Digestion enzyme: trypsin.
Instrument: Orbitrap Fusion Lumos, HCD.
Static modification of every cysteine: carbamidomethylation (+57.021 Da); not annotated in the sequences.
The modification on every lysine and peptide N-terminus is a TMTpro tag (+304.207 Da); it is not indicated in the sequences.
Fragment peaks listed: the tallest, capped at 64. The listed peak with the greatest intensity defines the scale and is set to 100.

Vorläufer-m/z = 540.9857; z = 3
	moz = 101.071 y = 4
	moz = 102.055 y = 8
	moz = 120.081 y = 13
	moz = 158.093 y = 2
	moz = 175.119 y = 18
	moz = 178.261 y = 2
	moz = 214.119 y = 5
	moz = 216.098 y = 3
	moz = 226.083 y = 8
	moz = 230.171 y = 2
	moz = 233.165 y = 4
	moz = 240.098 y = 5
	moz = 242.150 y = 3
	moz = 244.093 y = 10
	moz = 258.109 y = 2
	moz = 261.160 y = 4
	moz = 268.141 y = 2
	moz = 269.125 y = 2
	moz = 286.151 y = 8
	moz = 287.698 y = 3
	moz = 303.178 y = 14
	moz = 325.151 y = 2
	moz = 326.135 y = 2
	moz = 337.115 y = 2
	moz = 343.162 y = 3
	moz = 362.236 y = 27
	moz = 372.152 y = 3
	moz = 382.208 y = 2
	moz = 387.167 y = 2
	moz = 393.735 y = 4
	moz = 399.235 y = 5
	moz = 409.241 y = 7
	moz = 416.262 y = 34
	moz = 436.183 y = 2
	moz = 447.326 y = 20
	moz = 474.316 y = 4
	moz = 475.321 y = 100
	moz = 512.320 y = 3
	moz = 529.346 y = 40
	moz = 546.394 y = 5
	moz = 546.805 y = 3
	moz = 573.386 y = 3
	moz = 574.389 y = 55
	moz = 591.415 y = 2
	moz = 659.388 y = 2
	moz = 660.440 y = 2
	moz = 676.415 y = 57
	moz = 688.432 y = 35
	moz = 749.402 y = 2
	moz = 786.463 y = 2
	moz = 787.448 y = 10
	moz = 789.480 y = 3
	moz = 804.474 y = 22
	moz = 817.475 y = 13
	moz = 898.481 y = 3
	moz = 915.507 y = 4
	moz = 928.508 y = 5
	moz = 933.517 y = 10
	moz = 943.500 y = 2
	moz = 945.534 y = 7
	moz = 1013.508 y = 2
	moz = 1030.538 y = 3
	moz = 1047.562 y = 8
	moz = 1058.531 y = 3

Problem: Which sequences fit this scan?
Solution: GIVNEQFLLQR, 99%

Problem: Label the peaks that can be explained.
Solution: 475.32 = b2; 676.42 = y5; 574.39 = b3; 529.35 = y4; 688.43 = b4; 416.26 = y3; 362.24 = b1; 804.47 = y6; 447.33 = a2; 175.12 = y1; 303.18 = y2; 120.08 = F immonium; 817.48 = b5; 787.45 = y6-17; 933.52 = y7; 244.09 = internal NE; 286.15 = y2-17; 226.08 = internal NE-18; 1047.56 = y8; 102.06 = E immonium; 945.53 = b6; 240.10 = internal EQ-18; 399.24 = y3-17; 546.39 = a3; 214.12 = internal VN; 928.51 = b6-17; 233.17 = internal FL-28; 101.07 = Q immonium; 915.51 = y7-18; 261.16 = internal FL; 216.10 = internal NE-28; 242.15 = internal LQ; 372.15 = internal NEQ; 1030.54 = y8-17; 512.32 = y4-17; 343.16 = internal VNE; 789.48 = a5; 659.39 = y5-17; 660.44 = a4; 258.11 = internal EQ; 325.15 = internal VNE-18; 158.09 = y1-17

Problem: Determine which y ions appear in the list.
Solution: y1, y2, y3, y4, y5, y6, y7 and y8.

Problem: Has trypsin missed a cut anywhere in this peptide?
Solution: Missed cleavages: none.